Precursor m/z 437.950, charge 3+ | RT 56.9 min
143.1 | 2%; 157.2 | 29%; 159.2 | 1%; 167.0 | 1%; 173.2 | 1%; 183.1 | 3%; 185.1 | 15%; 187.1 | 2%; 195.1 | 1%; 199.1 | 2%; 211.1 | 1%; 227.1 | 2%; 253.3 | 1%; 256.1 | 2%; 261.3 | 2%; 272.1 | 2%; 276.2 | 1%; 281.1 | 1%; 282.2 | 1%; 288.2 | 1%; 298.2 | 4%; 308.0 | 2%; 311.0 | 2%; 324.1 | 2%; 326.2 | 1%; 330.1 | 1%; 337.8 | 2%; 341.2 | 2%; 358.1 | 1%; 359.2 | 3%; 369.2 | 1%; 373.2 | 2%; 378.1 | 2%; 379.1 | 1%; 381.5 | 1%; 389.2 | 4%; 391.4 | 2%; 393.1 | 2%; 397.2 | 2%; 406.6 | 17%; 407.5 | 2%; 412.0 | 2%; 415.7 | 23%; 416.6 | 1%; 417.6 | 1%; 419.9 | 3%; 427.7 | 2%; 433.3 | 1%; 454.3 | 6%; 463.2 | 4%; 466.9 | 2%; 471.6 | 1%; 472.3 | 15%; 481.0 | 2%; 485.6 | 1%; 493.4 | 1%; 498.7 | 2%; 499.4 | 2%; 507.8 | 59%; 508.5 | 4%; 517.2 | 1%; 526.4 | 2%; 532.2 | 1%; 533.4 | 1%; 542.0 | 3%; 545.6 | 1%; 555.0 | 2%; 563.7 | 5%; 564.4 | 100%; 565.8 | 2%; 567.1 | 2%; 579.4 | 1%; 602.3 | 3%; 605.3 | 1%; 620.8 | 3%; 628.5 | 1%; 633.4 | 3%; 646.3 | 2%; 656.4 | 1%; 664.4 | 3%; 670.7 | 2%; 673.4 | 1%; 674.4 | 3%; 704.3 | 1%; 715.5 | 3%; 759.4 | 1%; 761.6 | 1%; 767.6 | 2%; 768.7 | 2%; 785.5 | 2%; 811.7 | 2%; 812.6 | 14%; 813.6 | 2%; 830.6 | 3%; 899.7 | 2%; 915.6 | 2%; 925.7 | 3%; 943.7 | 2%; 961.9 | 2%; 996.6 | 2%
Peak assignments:
ion	m/z
y4	454.3
y7	830.6
y7^2	415.7
y8	943.7
y8^2	472.3
y9^2	507.8
y11^2	620.8
b3	298.2
y5-H2O	602.3
y6-H2O	715.5
y7-H2O	812.6
y9-H2O	996.6
b7-H2O	674.4
a2	157.2
y1 or b2	185.1
y10^2 or b11^2	564.4
y7-H2O+i	813.6
Proposed sequence: ALLALPIR(+10)PATR(+10)
Reliability: 0.99
Modifications: a heavy SILAC label on R8 and a heavy SILAC label on R12
Molecular formula: C47[13C]12H106N10[15N]8O14
Monoisotopic mass: 1310.8301 Da
Intensity explained: 63%
Bond coverage: 5 of 11
Protein: Retrotransposon Gag-like protein 8C (RTL8C, A6ZKI3)
Protein positions: 10-21
Neutral mass: 1310.828 Da

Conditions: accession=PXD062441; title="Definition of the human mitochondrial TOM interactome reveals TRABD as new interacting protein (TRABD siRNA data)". Sample species: Homo sapiens. Experimental condition: strain: HEK293 Flp-In T-REx; material: whole cell lysate; medium: SILAC DMEM high glucose with 10% dialyzed FBS; time: 72 h after siRNA transfection; silac mix: TRABD siRNA versus non-targeting siRNA. Proteins were cut into peptides with trypsin. Mass spectrometer Orbitrap Ascend, fragmentation HCD. Expect fragment mass errors of up to 0.5 m/z.